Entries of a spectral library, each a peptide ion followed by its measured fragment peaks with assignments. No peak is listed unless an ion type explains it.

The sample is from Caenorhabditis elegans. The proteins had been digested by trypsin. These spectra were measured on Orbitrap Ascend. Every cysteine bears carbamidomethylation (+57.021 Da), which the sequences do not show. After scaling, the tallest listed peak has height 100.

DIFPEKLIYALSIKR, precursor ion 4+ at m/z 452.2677
120.081 37 imm(F)
136.075 13 imm(Y)
175.119 10 y1
199.107 5 int(PE-CO)
199.180 8 int(LI-CO)
201.123 100 a2
207.113 3 int(YA-CO)
227.103 4 int(PE)
227.175 4 int(LI)
229.118 10 b2
235.108 3 int(YA)
252.169 4 y4^2
303.214 5 y2
308.711 3 y5^2
355.197 4 int(PEK)
416.298 8 y3
425.760 12 y7^2
468.280 5 int(PEKL)
477.629 55 y12^3
482.303 3 y8^2
503.330 33 y4
526.651 46 y13^3
538.846 3 y9^2
581.366 3 int(PEKLI)
602.894 9 y10^2
616.413 21 y5
667.410 7 y11^2
687.451 17 y6
715.941 11 y12^2
850.515 16 y7
963.596 5 y8
1076.684 3 y9
1077.694 3 y9 iso1
Match confidence: 99%